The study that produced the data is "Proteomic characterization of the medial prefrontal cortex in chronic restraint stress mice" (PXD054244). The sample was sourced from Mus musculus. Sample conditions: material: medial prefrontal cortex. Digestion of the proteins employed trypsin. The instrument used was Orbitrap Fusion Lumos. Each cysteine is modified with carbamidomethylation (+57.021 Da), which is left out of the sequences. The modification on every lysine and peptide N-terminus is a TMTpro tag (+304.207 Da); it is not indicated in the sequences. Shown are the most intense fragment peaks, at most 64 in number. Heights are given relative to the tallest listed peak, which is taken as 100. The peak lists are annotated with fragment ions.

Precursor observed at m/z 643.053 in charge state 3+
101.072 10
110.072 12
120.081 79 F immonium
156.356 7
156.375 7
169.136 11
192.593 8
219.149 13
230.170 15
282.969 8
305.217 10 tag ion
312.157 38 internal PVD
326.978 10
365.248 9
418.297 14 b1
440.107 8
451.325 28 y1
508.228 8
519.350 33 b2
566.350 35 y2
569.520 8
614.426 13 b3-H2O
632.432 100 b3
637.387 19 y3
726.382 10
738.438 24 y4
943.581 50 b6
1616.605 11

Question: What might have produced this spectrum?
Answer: ITLPVDFVTADK (0.99)